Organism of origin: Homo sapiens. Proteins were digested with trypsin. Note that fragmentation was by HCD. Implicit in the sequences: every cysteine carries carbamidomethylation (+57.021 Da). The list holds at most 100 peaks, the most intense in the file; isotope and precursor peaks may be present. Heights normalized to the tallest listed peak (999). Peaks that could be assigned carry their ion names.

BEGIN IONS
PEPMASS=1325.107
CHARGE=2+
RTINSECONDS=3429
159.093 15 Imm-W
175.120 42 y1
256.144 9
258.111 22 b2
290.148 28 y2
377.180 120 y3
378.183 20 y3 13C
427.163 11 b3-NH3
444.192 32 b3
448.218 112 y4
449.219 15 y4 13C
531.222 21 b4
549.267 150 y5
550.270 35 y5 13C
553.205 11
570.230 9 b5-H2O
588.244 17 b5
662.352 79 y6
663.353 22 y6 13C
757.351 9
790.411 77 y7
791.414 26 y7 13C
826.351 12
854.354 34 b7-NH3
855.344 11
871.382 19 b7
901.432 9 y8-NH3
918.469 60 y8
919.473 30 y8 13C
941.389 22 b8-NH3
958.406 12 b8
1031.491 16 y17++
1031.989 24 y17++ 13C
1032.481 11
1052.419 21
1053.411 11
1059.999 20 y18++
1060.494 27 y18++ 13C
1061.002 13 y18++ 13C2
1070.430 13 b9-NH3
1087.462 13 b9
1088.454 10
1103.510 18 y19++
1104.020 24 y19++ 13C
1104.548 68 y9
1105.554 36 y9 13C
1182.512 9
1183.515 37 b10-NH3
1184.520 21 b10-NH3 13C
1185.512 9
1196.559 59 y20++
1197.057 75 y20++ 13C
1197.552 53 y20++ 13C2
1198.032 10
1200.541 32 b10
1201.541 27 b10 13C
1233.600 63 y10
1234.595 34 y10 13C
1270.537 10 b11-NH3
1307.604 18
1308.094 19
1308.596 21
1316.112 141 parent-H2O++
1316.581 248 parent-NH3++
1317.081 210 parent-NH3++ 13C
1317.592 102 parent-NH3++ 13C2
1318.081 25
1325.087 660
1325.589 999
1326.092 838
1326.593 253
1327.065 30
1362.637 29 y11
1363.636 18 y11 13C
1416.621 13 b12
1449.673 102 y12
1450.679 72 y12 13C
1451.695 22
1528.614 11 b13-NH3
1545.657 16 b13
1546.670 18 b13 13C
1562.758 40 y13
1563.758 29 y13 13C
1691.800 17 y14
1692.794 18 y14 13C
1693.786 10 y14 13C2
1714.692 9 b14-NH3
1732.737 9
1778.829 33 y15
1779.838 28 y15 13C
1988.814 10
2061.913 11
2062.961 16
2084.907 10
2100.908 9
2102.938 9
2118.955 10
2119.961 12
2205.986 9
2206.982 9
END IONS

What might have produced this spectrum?
QEWSGPWSEISEEWQQLTASDR, probability 99%

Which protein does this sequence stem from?
Calpain-6 (CAPN6, Q9Y6Q1), residues 289 to 310.

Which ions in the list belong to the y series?
y1, y2, y3, y4, y5, y6, y7, y8, y9, y10, y11, y12, y13, y14, y15, y17, y18, y19 and y20.

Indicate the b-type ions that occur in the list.
b2, b3, b4, b5, b7, b8, b9, b10, b12 and b13.

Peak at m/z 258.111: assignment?
m/z 258.111 is b2: the first 2 residues (QE), charge 1+.